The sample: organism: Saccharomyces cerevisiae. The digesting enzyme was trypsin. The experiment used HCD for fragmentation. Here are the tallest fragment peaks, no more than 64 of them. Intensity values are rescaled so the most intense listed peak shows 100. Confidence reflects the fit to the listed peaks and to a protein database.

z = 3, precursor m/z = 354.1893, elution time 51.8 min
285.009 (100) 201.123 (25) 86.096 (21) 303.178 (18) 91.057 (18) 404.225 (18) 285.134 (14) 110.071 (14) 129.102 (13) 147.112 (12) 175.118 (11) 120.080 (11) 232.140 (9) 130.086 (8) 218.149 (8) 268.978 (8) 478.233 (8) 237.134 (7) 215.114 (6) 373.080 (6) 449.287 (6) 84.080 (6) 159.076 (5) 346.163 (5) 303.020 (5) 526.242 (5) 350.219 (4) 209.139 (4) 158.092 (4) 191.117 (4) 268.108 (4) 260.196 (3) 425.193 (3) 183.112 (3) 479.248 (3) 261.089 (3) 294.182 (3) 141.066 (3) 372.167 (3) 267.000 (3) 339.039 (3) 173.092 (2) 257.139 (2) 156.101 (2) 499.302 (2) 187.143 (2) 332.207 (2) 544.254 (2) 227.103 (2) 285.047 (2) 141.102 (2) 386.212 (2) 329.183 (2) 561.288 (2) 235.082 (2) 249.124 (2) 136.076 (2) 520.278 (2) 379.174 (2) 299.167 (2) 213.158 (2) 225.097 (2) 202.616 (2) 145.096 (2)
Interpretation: FHSATLTAGR (confidence 99%)
Mods: none | Formula: C46H73N15O14 | Intensity explained: 32% | Observed mass: 1059.546 Da
Annotated peaks: 175.118: y1, 232.140: y2, 303.178: y3, 404.225: y4, 202.616: y4 2+, 285.134: b2, 372.167: b3, 544.254: b5, 158.092: y1-NH3, 215.114: y2-NH3, 386.212: y4-H2O, 499.302: y5-H2O, 425.193: b4-H2O, 526.242: b5-H2O, 257.139: a2, 86.096: Imm-L/I, 110.071: Imm-H, 120.080: Imm-F